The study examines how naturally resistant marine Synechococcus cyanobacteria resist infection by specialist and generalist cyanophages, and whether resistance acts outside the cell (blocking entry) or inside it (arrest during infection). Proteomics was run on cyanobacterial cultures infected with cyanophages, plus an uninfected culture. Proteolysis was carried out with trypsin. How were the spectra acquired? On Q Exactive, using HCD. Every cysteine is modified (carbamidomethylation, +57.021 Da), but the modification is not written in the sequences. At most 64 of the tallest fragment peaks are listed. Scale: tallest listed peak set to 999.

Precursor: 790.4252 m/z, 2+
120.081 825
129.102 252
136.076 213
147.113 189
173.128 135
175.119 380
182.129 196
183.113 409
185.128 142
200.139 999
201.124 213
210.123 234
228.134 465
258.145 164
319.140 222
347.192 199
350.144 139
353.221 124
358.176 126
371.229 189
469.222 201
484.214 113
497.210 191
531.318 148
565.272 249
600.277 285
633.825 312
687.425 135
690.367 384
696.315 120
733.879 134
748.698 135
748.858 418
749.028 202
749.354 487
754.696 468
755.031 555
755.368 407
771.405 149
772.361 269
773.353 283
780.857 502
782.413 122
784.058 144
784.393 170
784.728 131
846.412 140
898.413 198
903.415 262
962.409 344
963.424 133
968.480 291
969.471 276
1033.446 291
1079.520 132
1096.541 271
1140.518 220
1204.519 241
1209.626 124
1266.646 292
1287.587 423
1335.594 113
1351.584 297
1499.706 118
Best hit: LSIGLQDNAHALAEK
Confidence: 98%
Mods: none; Chemical formula: C68H114N20O23; Precursor mass error: -0.5 ppm; Share of listed intensity explained: 24%; Bonds covered: 9 of 14; Precursor neutral mass: 1578.836 Da; Order not fixed by the main ion series: D7-H10, A11-L12, A13-E14
Peaks accounted for: y1-H2O 129.102; y1 147.113; a2 173.128; b2-H2O 183.113; b2 201.124; y2-H2O 258.145; y3 347.192; b4-H2O 353.221; b4 371.229; y5 531.318; y12++ 633.825; y13++ 690.367; y14++ 733.879; y9 968.480; y10-NH3 1079.520; y10 1096.541; y11 1209.626; y12 1266.646